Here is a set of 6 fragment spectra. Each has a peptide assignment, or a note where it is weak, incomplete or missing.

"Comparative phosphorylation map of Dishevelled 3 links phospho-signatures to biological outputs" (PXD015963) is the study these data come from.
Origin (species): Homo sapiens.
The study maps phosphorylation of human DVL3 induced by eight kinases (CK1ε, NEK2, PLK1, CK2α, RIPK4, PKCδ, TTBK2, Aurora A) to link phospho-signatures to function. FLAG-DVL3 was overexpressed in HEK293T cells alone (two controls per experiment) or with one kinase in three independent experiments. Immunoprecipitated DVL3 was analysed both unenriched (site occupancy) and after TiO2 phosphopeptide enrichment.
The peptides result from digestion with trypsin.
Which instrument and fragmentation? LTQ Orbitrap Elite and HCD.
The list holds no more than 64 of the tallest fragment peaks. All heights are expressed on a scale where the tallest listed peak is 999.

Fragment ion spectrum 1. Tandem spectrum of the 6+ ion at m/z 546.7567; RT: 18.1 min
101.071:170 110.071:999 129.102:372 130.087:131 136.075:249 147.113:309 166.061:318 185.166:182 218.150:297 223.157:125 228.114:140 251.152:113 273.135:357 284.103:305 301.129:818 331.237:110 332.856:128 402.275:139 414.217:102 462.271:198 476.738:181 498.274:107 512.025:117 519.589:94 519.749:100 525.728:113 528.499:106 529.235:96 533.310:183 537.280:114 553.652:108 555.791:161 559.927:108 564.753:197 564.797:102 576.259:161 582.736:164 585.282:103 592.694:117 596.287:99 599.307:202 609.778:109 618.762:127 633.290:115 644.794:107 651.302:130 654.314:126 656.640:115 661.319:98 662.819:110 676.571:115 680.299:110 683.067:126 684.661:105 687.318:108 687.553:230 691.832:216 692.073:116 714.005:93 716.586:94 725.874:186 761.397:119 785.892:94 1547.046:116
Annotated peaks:
- y1 +K, 147.113
- y2 +A, 218.150
- y3 +L, 331.237
- y4 +A, 402.275
- y9²⁺, 498.274
- y10²⁺ +N[+0.9840], 555.791
- y11²⁺ +S, 599.307
- y15²⁺, 785.892
- y20³⁺, 684.661
- b2 +YH, 301.129
- b3 +L, 414.217
- y1-H2O, 129.102
- y1-NH3, 130.087
- a2, 273.135
- int HL-CO, 223.157
- int HL, 251.152
- imm Q, 101.071
- imm H, 110.071
- imm Y, 136.075
Peptide matches:
  YHLVDKEHDSAEGSHTSGQSN[+0.9840]GRDHQALAK (probable)
Bonds covered: 11 of 29
Species: Homo sapiens
Stretches of unproven order: Y1-H2, V4-S10, A11-H15, T16-Q19, G22-Q26

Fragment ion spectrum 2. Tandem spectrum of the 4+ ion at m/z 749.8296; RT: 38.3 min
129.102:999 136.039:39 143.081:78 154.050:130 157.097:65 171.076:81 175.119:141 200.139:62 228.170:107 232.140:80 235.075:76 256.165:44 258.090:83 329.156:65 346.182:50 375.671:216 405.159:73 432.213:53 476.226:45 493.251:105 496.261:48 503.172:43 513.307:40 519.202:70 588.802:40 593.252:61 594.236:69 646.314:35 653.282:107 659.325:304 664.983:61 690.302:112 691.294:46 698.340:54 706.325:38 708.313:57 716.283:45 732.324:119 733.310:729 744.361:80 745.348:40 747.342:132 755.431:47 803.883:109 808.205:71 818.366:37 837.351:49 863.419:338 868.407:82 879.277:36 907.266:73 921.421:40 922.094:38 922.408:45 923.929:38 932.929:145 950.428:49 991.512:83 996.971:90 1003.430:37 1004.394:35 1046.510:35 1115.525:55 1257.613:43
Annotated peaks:
- y1 +R, 175.119
- y2 +G, 232.140
- y3 +N, 346.182
- y4 +F, 493.251
- y5 +C[+57.0215], 653.282
- y6²⁺ +P, 375.671
- y7 +L, 863.419
- y7²⁺, 432.213
- y8 +K, 991.512
- y8²⁺, 496.261
- y10²⁺ +NA, 588.802
- y11²⁺ +D, 646.314
- y13²⁺ +SD, 747.342
- y14²⁺ +I, 803.883
- y15²⁺ +E, 868.407
- y16²⁺ +E, 932.929
- y17²⁺ +K, 996.971
- y17³⁺, 664.983
- y18²⁺ +V, 1046.510
- y24³⁺, 921.421
- b2 +SM[+15.9949], 235.075
- y3-NH3, 329.156
- y4-NH3, 476.226
- y6-NH3, 733.310
- y16-H2O²⁺, 923.929
- b2-CH4SO, 171.076
- int GV-CO, 129.102
- int GV, 157.097
- int AK, 200.139
- int VK, 228.170
- int GVV, 256.165
- int PC[+57.0215], 258.090
- int PC[+57.0215]F, 405.159
- int PC[+57.0215]FN, 519.202
Peptide matches:
  SM[+15.9949]DDDFGVVKEEISDDNAKLPC[+57.0215]FNGR with a sodium ion in place of a proton (+21.982 Da); the site is not settled (probable)
Species: Homo sapiens

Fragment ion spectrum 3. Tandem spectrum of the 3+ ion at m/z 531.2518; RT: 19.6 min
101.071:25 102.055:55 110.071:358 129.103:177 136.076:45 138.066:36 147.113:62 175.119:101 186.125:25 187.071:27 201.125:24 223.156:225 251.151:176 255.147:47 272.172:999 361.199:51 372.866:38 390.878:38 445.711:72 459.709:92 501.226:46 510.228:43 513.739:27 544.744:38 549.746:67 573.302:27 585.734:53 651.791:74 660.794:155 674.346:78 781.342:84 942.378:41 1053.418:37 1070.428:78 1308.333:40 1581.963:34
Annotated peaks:
- y1 +R, 175.119
- y2 +P, 272.172
- y5 +SVD, 573.302
- y6 +T, 674.346
- b2 +HL, 251.151
- b7, 781.342
- b8²⁺ +H, 459.709
- b9²⁺ +T, 510.228
- b12²⁺ +SVD, 660.794
- y2-NH3, 255.147
- b3-H2O, 361.199
- b9-H2O²⁺, 501.226
- b10-H2O²⁺, 544.744
- b12-H2O²⁺, 651.791
- a2, 223.156
- int GE, 187.071
- imm Q, 101.071
- imm E, 102.055
- imm H, 110.071
Peptide matches:
  HLQTGEN[+0.9840]HTSVDPR (favoured)

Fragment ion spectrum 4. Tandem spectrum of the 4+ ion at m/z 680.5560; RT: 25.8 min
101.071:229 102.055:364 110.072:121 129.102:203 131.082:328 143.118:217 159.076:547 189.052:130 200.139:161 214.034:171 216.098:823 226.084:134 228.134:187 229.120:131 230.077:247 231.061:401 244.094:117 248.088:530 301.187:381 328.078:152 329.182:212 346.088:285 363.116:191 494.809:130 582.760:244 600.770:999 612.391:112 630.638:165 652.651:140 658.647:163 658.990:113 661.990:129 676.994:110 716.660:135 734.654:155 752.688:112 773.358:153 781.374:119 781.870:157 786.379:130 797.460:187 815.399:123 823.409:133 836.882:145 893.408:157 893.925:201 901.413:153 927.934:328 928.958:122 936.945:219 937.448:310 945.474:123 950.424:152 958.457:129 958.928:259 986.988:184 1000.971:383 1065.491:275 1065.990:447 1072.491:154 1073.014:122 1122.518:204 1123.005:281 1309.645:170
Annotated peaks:
- y2 +ND, 248.088
- y3 +D, 363.116
- b2 +TG, 159.076
- b3 +G, 216.098
- b4 +I, 329.182
- b13, 1309.645
- b20²⁺, 936.945
- b21²⁺ +Q, 1000.971
- b22²⁺ +E, 1065.491
- b23²⁺ +N, 1122.518
- b24³⁺ +L, 786.379
- y2-H2O, 230.077
- y2-NH3, 231.061
- y3-NH3, 346.088
- b9-H2O, 823.409
- b20-H2O²⁺, 927.934
- a2, 131.082
- a4, 301.187
- int GGI, 228.134
- imm Q, 101.071
- imm E, 102.055
- imm H, 110.072
- b20²⁺ iso1, 937.448
- b22²⁺ iso1, 1065.990
Peptide matches:
  TGGIGDSRPPSFHPHAGGGSQENLDND (probable)
Bonds covered: 10 of 26
Species: Homo sapiens
Stretches of unproven order: T1-G2, G5-H13, P14-S20, N26-D27

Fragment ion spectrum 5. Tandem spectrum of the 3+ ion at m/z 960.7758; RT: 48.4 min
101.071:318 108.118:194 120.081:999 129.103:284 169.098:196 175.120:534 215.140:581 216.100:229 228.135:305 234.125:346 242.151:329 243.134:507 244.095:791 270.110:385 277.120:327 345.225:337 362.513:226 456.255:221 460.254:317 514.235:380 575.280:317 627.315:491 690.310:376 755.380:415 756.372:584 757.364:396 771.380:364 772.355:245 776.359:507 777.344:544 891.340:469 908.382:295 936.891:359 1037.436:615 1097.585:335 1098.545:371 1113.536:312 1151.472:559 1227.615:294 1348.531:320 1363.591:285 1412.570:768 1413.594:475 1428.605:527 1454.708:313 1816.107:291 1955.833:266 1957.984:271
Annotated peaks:
- y1 +R, 175.120
- y3 +AV, 345.225
- y4 +D, 460.254
- y5 +D, 575.280
- y6 +N[+0.9840], 690.310
- y7 +S, 777.344
- y8 +M, 908.382
- y10 +EN, 1151.472
- y12 +NF, 1412.570
- b2 +IE, 243.134
- b7, 772.355
- a2, 215.140
- int PGD, 270.110
- imm Q, 101.071
- imm F, 120.081
Peptide matches:
  IEPGDM[+15.9949]LLQVNEINFENMSN[+0.9840]DDAVR (probable)
  IEP[+15.9949]GDMLLQVNEINFENMSN[+0.9840]DDAVR (outside chance)
Bonds covered: 11 of 24
Species: Homo sapiens
Stretches of unproven order: I1-E2, P3-L7, L8-I13, N14-F15, E16-N17, A23-V24

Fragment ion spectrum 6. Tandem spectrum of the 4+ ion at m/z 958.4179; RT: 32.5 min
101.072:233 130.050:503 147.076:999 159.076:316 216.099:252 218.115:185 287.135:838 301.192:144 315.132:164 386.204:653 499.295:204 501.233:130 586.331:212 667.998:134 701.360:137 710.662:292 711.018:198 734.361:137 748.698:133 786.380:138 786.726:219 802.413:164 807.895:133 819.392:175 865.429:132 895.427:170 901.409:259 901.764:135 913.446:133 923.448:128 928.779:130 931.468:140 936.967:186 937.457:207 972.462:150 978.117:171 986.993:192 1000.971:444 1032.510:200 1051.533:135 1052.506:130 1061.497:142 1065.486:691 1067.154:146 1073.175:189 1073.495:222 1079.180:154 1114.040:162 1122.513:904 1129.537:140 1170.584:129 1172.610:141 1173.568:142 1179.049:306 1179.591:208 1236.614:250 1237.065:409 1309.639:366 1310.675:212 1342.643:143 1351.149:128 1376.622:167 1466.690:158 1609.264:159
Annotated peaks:
- y1 +Q, 147.076
- y2 +A, 218.115
- b2 +TG, 159.076
- b3 +G, 216.099
- b5 +IG, 386.204
- b6 +D, 501.233
- b13, 1309.639
- b16²⁺ +PHA, 807.895
- b21²⁺, 1000.971
- b22²⁺ +E, 1065.486
- b22³⁺, 710.662
- b23²⁺ +N, 1122.513
- b24²⁺ +L, 1179.049
- b24³⁺, 786.380
- y1-NH3, 130.050
- y3-H3PO4, 287.135
- y5-H3PO4, 499.295
- y6-H3PO4, 586.331
- y7-H3PO4, 701.360
- imm Q, 101.072
Peptide matches:
  TGGIGDSRPPSFHPHAGGGSQENLDNDTETDSLVS[+79.9663]AQ (uncertain)
  TGGIGDSRPPSFHPHAGGGSQENLDNDTETDS[+79.9663]LVSAQ (outside chance)
  TGGIGDSRPPSFHPHAGGGSQENLDNDT[+79.9663]ETDSLVSAQ (outside chance)
  TGGIGDSRPPSFHPHAGGGSQENLDNDTET[+79.9663]DSLVSAQ (outside chance)
Species: Homo sapiens